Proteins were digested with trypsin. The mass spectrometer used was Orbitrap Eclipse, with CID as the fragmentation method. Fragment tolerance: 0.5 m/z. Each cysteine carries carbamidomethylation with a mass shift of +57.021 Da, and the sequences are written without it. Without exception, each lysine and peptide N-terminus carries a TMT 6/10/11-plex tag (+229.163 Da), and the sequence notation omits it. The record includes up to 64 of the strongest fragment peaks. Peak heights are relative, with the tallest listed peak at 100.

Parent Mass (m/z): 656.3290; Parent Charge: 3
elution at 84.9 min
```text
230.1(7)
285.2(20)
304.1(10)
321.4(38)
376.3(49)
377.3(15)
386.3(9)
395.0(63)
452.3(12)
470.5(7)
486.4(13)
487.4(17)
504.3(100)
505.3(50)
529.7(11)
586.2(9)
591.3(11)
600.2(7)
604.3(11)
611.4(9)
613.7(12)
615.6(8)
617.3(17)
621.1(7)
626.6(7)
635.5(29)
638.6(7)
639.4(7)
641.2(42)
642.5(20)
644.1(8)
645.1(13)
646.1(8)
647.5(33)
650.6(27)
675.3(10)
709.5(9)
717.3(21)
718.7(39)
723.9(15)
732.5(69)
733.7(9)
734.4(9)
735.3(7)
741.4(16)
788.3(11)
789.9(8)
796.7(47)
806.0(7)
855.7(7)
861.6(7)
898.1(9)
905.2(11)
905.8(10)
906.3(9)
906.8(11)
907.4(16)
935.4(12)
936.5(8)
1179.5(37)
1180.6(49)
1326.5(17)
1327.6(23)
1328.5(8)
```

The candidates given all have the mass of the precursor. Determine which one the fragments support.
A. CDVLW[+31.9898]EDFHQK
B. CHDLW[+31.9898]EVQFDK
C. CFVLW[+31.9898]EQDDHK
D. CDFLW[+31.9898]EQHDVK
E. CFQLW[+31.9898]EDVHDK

A
b and y ions matched: 15 for A, 6 for B, 2 for C, 4 for D and 3 for E.

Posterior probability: 90%
Ion assignments:
mz,ion
376.3,y1
504.3,y2
641.2,y3
321.4,y3++
395.0,y4++
452.3,y5++
604.3,b3
717.3,b4
935.4,b5
1179.5,b7
1326.5,b8
732.5,b9++
796.7,b10++
586.2,b3-H2O
650.6,parent-H2O+++
377.3,y1 isotope
936.5,b5 isotope